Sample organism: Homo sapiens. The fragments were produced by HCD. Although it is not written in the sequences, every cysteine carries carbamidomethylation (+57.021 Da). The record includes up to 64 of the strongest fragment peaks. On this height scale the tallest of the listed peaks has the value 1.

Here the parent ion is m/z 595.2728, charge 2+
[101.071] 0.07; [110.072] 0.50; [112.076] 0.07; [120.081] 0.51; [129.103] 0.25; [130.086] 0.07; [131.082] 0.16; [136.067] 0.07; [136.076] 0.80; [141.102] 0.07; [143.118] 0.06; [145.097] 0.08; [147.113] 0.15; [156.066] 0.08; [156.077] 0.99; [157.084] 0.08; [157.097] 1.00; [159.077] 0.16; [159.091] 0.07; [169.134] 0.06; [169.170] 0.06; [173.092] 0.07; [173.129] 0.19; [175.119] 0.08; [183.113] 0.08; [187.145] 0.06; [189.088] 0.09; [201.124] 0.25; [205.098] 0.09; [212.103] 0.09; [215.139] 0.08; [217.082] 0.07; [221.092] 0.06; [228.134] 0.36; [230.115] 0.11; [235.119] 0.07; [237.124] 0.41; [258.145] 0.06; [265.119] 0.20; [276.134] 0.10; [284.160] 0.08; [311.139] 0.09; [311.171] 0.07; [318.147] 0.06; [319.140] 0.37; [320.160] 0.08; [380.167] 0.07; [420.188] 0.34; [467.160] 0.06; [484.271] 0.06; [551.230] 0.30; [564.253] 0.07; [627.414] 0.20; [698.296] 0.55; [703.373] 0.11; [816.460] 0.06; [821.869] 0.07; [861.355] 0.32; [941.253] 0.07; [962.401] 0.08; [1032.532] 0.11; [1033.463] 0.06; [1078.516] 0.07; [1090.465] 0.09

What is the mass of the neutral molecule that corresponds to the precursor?
1188.531 Da, i.e. (m/z − 1.00728) × 2.

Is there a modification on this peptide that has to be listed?
Modifications to report: none.

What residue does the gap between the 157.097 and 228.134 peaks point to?
The observed gap, 71.037, agrees with the residue mass of alanine (A), 71.037.

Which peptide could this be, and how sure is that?
VGATYFMTYH [99%]

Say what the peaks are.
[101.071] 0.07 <none>; [110.072] 0.50 <immonium H>; [112.076] 0.07 <none>; [120.081] 0.51 <immonium F>; [129.103] 0.25 <a2>; [130.086] 0.07 <none>; [131.082] 0.16 <none>; [136.067] 0.07 <none>; [136.076] 0.80 <immonium Y>; [141.102] 0.07 <none>; [143.118] 0.06 <none>; [145.097] 0.08 <internal-AT-CO>; [147.113] 0.15 <none>; [156.066] 0.08 <none>; [156.077] 0.99 <y1>; [157.084] 0.08 <none>; [157.097] 1.00 <b2>; [159.077] 0.16 <none>; [159.091] 0.07 <none>; [169.134] 0.06 <none>; [169.170] 0.06 <none>; [173.092] 0.07 <internal-AT>; [173.129] 0.19 <none>; [175.119] 0.08 <none>; [183.113] 0.08 <none>; [187.145] 0.06 <none>; [189.088] 0.09 <none>; [201.124] 0.25 <none>; [205.098] 0.09 <none>; [212.103] 0.09 <internal-GAT-H2O>; [215.139] 0.08 <none>; [217.082] 0.07 <none>; [221.092] 0.06 <none>; [228.134] 0.36 <b3>; [230.115] 0.11 <internal-GAT>; [235.119] 0.07 <none>; [237.124] 0.41 <internal-TY-CO>; [258.145] 0.06 <none>; [265.119] 0.20 <internal-TY>; [276.134] 0.10 <none>; [284.160] 0.08 <none>; [311.139] 0.09 <internal-YF>; [311.171] 0.07 <b4-H2O>; [318.147] 0.06 <none>; [319.140] 0.37 <y2>; [320.160] 0.08 <none>; [380.167] 0.07 <none>; [420.188] 0.34 <y3>; [467.160] 0.06 <none>; [484.271] 0.06 <none>; [551.230] 0.30 <y4>; [564.253] 0.07 <none>; [627.414] 0.20 <none>; [698.296] 0.55 <y5>; [703.373] 0.11 <none>; [816.460] 0.06 <none>; [821.869] 0.07 <none>; [861.355] 0.32 <y6>; [941.253] 0.07 <none>; [962.401] 0.08 <y7>; [1032.532] 0.11 <none>; [1033.463] 0.06 <none>; [1078.516] 0.07 <none>; [1090.465] 0.09 <y9>